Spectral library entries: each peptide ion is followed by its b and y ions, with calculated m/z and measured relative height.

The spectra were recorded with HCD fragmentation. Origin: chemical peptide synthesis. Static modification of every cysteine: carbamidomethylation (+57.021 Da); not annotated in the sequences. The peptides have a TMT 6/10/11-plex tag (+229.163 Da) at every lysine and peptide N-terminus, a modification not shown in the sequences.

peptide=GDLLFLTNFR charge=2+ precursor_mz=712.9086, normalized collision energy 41
[175.119, 420] y1
[287.192, 80] b1
[322.187, 120] y2
[399.219, 20] y6^2+
[402.219, 809] b2
[436.230, 70] y3
[515.303, 569] b3
[537.278, 90] y4
[628.387, 999] b4
[650.362, 100] y5
[775.455, 729] b5
[797.430, 140] y6
[888.539, 170] b6
[910.515, 120] y7
[989.587, 50] b7
[1023.599, 360] y8
[1103.630, 40] b8
[1138.625, 40] y9

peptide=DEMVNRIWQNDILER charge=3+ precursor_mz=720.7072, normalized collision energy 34
[175.119, 639] y1
[304.162, 40] y2
[345.197, 170] b1
[417.246, 70] y3
[474.240, 170] b2
[487.750, 110] b6^2+
[530.330, 420] y4
[544.292, 60] b7^2+
[605.280, 240] b3
[637.332, 80] b8^2+
[645.357, 80] y5
[701.361, 100] b9^2+
[704.349, 190] b4
[758.382, 70] b10^2+
[759.400, 130] y6
[778.421, 80] y12^2+
[815.896, 999] b11^2+
[818.392, 70] b5
[843.941, 110] y13^2+
[872.438, 150] b12^2+
[887.458, 150] y7
[908.462, 210] y14^2+
[928.980, 90] b13^2+
[993.501, 150] b14^2+
[1073.537, 260] y8
[1186.621, 110] y9

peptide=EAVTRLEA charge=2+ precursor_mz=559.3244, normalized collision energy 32
[219.098, 50] y2
[332.182, 20] y3
[359.213, 310] b1
[393.737, 629] b5^2+
[430.250, 180] b2
[450.279, 160] b6^2+
[488.283, 20] y4
[514.801, 999] b7^2+
[529.318, 599] b3
[589.330, 80] y5
[630.366, 140] b4
[688.399, 130] y6
[759.436, 290] y7

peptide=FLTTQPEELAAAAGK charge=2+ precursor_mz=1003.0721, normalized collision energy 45
[377.239, 999] b1
[433.297, 30] y2
[490.323, 450] b2
[504.334, 250] y3
[575.371, 170] y4
[591.370, 300] b3
[646.409, 150] y5
[692.418, 120] b4
[717.446, 80] y6
[820.477, 120] b5
[830.530, 30] y7
[1046.572, 10] b7
[1175.615, 10] b8
[1185.668, 20] y10

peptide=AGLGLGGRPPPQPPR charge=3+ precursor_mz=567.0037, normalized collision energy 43
[175.119, 470] y1
[272.172, 80] y2
[297.672, 70] y5^2+
[301.207, 190] b1
[346.198, 130] y6^2+
[358.229, 380] b2
[369.224, 380] y3
[394.724, 20] y7^2+
[456.285, 509] b8^2+
[471.313, 320] b3
[497.283, 50] y4
[504.811, 110] b9^2+
[528.334, 999] b4
[553.338, 20] b10^2+
[594.336, 370] y5
[601.864, 20] b11^2+
[641.418, 210] b5
[665.893, 60] b12^2+
[691.389, 370] y6
[698.440, 150] b6
[755.461, 120] b7
[788.441, 609] y7
[911.562, 20] b8

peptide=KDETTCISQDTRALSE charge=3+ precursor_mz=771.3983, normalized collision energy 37
[148.060, 100] y1
[235.092, 150] y2
[294.218, 60] b1^2+
[351.731, 609] b2^2+
[416.252, 260] b3^2+
[466.776, 110] b4^2+
[517.300, 180] b5^2+
[575.315, 140] y5
[587.428, 100] b1
[597.315, 440] b6^2+
[653.857, 210] b7^2+
[676.362, 999] y6
[697.374, 150] b8^2+
[702.455, 80] b2
[761.403, 70] b9^2+
[791.389, 90] y7
[818.916, 330] b10^2+
[831.498, 50] b3
[919.448, 50] y8
[932.545, 30] b4
[1006.480, 310] y9
[1119.564, 80] y10
[1193.624, 50] b6
[1279.595, 80] y11
[1380.642, 40] y12
[1481.690, 40] y13
[1610.733, 40] y14

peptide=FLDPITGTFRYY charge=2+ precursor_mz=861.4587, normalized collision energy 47
[182.081, 20] y1
[345.145, 40] y2
[377.239, 509] b1
[490.323, 220] b2
[501.246, 50] y3
[605.350, 999] b3
[648.314, 50] y4
[702.402, 160] b4
[749.362, 20] y5
[806.383, 40] y6
[815.486, 70] b5
[907.431, 30] y7
[973.556, 20] b7
[1020.515, 20] y8
[1117.568, 450] y9